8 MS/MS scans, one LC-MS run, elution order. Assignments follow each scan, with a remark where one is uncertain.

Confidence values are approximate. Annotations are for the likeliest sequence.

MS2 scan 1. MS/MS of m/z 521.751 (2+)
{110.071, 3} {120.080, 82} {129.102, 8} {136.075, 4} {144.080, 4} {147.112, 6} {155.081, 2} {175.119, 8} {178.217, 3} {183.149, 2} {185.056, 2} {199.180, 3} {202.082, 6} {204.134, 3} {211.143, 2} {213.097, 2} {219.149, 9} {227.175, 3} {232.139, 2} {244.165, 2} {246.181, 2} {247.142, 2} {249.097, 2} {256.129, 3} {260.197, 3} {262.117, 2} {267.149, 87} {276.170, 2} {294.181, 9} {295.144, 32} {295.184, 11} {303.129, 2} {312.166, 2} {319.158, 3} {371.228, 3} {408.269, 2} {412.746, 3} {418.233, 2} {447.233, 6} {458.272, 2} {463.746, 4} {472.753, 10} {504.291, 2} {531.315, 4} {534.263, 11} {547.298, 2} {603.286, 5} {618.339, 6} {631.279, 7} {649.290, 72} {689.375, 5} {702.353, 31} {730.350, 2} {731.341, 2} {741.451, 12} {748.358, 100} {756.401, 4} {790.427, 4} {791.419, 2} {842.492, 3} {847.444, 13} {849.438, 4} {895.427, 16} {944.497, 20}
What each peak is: {"120.08": "imm F", "175.12": "y1", "219.15": "int. FV-CO", "232.14": "y2", "247.14": "int. FV", "267.15": "a2", "295.14": "b2", "303.13": "int. SSQ", "447.23": "y4", "534.26": "y5", "631.28": "y6-H2O", "649.29": "y6", "730.35": "y7-H2O", "748.36": "y7", "895.43": "y8"}
Putative peptide: FFVS[+27.9949]SSQGR
Match probability: 90%
Runners-up: -
Mods: formylation on S4
Theoretical neutral mass: 1041.4880 Da
Explained intensity: 65%
Cleavages seen: 7 of 8
Precursor neutral mass: 1041.487 Da

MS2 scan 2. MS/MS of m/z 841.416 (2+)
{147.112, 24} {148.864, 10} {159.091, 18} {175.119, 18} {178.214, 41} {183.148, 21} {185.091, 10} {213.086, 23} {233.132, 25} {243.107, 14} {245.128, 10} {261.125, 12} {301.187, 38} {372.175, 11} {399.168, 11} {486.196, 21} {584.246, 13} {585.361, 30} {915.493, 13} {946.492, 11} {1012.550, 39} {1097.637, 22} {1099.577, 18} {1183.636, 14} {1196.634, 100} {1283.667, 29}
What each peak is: {"159.09": "imm W", "175.12": "y1", "185.09": "a2", "213.09": "b2", "399.17": "b3", "486.20": "b4", "915.49": "y10", "1012.55": "y11", "1099.58": "y12", "1196.63": "y13", "1283.67": "y14"}
Putative peptide: PDWSPSPAQASGAAALR
Match probability: 90%
Runners-up: -
Mods: none
Theoretical neutral mass: 1680.8220 Da
Explained intensity: 50%
Cleavages seen: 7 of 16
Precursor neutral mass: 1680.817 Da
Termini: one end was not made by the enzyme

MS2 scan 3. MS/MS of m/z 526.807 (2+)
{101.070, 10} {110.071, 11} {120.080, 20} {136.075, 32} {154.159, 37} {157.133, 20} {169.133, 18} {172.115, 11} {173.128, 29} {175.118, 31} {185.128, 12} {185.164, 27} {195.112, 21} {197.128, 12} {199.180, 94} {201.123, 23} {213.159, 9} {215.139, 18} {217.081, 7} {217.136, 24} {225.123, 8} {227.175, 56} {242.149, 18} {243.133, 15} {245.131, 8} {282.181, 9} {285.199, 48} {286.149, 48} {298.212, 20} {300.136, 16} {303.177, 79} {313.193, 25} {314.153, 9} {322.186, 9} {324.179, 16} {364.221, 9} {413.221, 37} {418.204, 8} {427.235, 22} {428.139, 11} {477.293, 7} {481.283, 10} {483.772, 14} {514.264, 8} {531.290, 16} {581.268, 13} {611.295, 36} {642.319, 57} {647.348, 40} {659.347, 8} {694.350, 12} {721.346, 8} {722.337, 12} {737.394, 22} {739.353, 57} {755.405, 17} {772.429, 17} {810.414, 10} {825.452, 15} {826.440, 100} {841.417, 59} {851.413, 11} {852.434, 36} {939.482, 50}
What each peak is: {"101.07": "imm Q", "175.12": "y1", "199.18": "a2", "227.18": "b2", "286.15": "y2-NH3", "298.21": "b3", "303.18": "y2", "418.20": "y3", "514.26": "y4-NH3", "531.29": "y4", "642.32": "y5", "737.39": "y6-H2O", "755.41": "y6", "826.44": "y7"}
Putative peptide: LLALQ[-17.0265]LDQR
Match probability: 70%
Runners-up: -
Precursor neutral mass: 1051.599 Da

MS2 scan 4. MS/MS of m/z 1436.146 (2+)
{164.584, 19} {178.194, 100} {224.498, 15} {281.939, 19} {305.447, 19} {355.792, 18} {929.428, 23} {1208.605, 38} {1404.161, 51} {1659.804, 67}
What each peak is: {"1208.61": "y11", "1659.80": "y15"}
Putative peptide: M[+15.9949]EPDMYWNKPEPQPPYTAASAQFR selected as M+1
Match probability: 25%
Runners-up: MEPDM[+15.9949]YWNKPEPQPPYTAASAQFR selected as M+1 - 25%; MEPDMYW[+15.9949]NKPEPQPPYTAASAQFR selected as M+1 - 5%
Localization is not certain.
Precursor neutral mass: 2870.277 Da (M+1 peak)

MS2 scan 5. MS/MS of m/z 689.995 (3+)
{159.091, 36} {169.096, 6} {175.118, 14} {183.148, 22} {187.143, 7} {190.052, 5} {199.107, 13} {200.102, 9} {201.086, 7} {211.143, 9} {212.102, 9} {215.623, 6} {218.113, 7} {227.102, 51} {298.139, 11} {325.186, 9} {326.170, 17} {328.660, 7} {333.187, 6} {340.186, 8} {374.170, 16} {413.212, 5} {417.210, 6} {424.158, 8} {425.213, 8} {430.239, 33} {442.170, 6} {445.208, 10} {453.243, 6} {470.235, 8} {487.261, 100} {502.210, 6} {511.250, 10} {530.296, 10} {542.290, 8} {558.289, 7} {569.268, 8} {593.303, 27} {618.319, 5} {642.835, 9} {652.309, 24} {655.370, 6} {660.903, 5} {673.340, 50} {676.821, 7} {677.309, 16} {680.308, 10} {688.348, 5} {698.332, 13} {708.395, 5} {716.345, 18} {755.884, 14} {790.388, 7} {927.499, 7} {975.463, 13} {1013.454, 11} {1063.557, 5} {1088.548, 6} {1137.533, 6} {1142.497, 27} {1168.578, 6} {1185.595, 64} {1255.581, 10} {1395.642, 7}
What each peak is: {"159.09": "imm W", "175.12": "y1", "183.15": "int. LP-CO", "211.14": "int. LP", "212.10": "int. GPG", "215.62": "y4²⁺", "227.10": "b2-NH3", "328.66": "y6-NH3²⁺", "333.19": "y3", "340.19": "int. PLE", "413.21": "y4-NH3", "430.24": "y4", "470.24": "y5-NH3", "487.26": "y5", "502.21": "b4", "673.34": "y6", "676.82": "y12²⁺", "688.35": "a6", "716.35": "b6", "1013.45": "y9", "1142.50": "y10", "1255.58": "y11", "1395.64": "b12"}
Putative peptide: DKEETLPLED[-18.0106]GWWGPGTR
Match probability: 85%
Runners-up: -
Mods: dehydration on D10
Theoretical neutral mass: 2066.9698 Da
Explained intensity: 50%
Cleavages seen: 10 of 17
Precursor neutral mass: 2066.963 Da

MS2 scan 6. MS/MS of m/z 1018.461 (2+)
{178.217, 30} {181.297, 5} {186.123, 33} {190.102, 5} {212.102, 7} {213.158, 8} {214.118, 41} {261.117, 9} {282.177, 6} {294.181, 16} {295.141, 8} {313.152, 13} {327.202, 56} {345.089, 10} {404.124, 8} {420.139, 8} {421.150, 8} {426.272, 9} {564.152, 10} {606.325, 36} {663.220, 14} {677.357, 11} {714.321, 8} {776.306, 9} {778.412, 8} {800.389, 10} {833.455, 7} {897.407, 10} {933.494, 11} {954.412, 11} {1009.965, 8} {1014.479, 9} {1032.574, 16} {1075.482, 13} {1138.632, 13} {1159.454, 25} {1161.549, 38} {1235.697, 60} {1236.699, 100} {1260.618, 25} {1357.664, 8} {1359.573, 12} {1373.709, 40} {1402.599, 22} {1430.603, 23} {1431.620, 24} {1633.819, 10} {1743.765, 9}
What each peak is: {"294.18": "y2", "295.14": "int. PNT-H2O", "313.15": "int. PNT", "404.12": "b4", "420.14": "int. C[+57.0215]C[+57.0215]V", "564.15": "b5", "606.33": "y5", "663.22": "b6", "677.36": "y6", "776.31": "b7", "778.41": "y7", "1009.97": "precursor-NH3²⁺", "1014.48": "y9", "1159.45": "b10", "1161.55": "y10", "1260.62": "y11", "1359.57": "b12", "1373.71": "y12", "1430.60": "b13"}
Putative peptide: GADC[+57.0215]C[+57.0215]VLVFDVTAPNTFK, carrying a sodium ion in place of a proton (+21.982 Da) at an undetermined site
Match probability: 90%
Runners-up: -
Precursor neutral mass: 2034.907 Da

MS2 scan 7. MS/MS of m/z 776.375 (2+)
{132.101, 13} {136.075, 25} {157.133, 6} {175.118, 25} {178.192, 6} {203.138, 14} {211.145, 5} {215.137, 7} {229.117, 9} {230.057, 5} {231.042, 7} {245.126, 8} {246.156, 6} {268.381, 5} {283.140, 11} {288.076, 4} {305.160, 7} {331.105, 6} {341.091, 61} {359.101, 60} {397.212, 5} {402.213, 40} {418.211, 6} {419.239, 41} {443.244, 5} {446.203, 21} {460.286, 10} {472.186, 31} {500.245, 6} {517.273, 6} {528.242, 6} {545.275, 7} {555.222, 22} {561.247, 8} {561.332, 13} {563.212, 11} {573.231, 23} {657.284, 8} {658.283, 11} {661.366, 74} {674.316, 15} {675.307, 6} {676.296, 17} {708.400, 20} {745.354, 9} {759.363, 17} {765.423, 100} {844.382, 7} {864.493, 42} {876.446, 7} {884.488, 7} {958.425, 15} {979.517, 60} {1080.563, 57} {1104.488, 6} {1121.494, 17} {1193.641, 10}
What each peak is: {"175.12": "y1", "215.14": "int. LT", "231.04": "b2", "246.16": "y2", "331.11": "a3", "341.09": "b3-H2O", "359.10": "b3", "460.29": "y4", "472.19": "b4", "555.22": "b5-H2O", "561.33": "y5", "573.23": "b5", "661.37": "y12²⁺", "708.40": "y6", "765.42": "y7", "864.49": "y8", "979.52": "y9", "1080.56": "y10", "1193.64": "y11"}
Putative peptide: C[+39.9949]SQLTDVGFTTLAR
Match probability: 75%
Runners-up: -
Precursor neutral mass: 1550.735 Da

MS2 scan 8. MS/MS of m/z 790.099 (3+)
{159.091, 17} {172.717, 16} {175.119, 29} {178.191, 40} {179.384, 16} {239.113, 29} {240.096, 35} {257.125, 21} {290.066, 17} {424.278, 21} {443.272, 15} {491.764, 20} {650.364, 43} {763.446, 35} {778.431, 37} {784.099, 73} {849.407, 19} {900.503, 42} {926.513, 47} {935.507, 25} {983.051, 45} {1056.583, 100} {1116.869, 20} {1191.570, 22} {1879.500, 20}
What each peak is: {"175.12": "y1", "239.11": "b2-H2O", "240.10": "b2-NH3", "257.13": "b2", "650.36": "y5", "763.45": "y6", "784.10": "precursor-H2O³⁺", "900.50": "y7", "926.51": "y15²⁺", "983.05": "y16²⁺", "1056.58": "y17²⁺"}
Putative peptide: QQFLTLRPDQQLHIFNTLR
Match probability: 90%
Runners-up: -
Mods: none
Theoretical neutral mass: 2367.2811 Da
Explained intensity: 62%
Cleavages seen: 7 of 18
Precursor neutral mass: 2367.275 Da
Termini: one end was not made by the enzyme

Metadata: Organism: Homo sapiens. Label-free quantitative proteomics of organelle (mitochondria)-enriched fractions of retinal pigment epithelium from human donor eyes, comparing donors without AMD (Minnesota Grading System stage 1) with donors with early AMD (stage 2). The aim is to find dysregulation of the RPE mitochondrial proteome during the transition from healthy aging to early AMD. Sample conditions: material: retinal pigment epithelium, organelle-enriched fraction; clinical group: early AMD (Minnesota Grading System stage 2). enzyme=trypsin. Data acquired on Orbitrap Fusion Lumos.